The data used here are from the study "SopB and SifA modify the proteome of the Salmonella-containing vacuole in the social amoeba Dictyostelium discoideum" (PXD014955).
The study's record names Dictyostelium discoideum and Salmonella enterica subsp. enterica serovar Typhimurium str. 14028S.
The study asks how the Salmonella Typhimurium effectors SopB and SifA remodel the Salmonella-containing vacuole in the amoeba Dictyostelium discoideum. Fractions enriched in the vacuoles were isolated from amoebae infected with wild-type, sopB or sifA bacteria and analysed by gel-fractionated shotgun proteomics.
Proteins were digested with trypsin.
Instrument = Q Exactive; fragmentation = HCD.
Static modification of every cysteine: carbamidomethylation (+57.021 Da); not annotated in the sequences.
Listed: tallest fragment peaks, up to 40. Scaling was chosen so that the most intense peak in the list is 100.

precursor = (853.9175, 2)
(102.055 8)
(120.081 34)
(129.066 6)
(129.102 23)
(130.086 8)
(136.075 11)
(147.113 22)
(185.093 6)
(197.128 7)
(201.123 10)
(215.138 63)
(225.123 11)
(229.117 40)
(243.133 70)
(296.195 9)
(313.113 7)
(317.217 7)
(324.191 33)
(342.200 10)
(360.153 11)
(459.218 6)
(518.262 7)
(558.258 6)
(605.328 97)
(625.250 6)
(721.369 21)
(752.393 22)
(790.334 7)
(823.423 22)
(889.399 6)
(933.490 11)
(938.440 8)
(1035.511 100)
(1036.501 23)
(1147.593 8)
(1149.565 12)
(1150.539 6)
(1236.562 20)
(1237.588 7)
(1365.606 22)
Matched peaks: {"147.113": "y1 +K", "605.328": "y5", "752.393": "y6 +F", "823.423": "y7 +A", "1035.511": "y9 +PD", "518.262": "y9^2+", "1149.565": "y10 +N", "1365.606": "y12 +ES", "243.133": "b2 +EL", "342.200": "b3 +V", "129.102": "y1-H2O", "130.086": "y1-NH3", "225.123": "b2-H2O", "324.191": "b3-H2O", "102.055": "a1", "215.138": "a2", "201.123": "int. VE-CO", "229.117": "int. VE", "360.153": "int. FPD", "120.081": "immonium F"}
Likeliest peptide: ELVESNPDAFPDFVK (0.99)
PTMs: none | Formula: C78H115N17O26 | Calculated mass: 1705.8199 Da | Mass error: +0.3 ppm | Cleavages seen: 8 of 14 | Source protein: Uncharacterized protein DDB_G0279527 (DDB_G0279527, Q54WN8) | Residues: 821-835 | Observed mass: 1705.820 Da | Order not shown by the fragments: E1-L2, E4-S5, P7-D8, P11-V14